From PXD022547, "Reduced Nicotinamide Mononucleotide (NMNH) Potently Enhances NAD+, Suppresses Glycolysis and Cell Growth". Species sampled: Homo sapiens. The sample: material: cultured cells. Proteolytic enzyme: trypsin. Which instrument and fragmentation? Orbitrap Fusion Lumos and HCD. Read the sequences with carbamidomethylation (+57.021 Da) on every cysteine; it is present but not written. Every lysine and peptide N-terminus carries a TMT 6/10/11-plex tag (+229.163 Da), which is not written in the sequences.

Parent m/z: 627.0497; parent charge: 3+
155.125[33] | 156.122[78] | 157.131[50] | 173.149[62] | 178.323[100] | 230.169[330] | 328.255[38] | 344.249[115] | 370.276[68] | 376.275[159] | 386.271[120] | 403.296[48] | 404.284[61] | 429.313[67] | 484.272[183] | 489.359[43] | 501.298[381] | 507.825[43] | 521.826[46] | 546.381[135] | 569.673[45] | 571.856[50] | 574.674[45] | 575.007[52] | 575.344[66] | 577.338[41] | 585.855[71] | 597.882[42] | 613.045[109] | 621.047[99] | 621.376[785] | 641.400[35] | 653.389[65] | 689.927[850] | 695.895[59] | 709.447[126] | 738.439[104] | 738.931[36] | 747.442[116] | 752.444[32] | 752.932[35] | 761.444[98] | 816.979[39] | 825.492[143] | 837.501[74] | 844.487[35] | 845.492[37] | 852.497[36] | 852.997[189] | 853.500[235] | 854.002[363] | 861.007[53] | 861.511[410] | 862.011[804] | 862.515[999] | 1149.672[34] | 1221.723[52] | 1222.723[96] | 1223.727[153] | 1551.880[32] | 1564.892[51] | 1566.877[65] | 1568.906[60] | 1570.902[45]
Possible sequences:
#1 RDPSKQYGLK (confident, 99%)
Modifications: only the fixed ones; Formula: C76[13C]12H146N19[15N]3O22; Calculated monoisotopic mass: 1878.1296 Da; Intensity explained: 42%; Backbone bonds with an ion: 9 of 9; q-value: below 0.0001; From protein: Proliferation-associated protein 2G4 (PA2G4, Q9UQ80)
Ion assignments:
y1	376.275
y2	489.359
y3	546.381
y4	709.447
y5	837.501
y6²⁺	597.882
y7²⁺	641.400
y8²⁺	689.927
y9²⁺	747.442
b1	386.271
b2	501.298
b5²⁺	521.826
b6²⁺	585.855
b8²⁺	695.895
b9²⁺	752.444
y9-H2O²⁺	738.439
y9-NH3²⁺	738.931
b2-NH3	484.272
b6-NH3²⁺	577.338
prec-H2O³⁺	621.047
prec-NH3³⁺	621.376
intact tag	230.169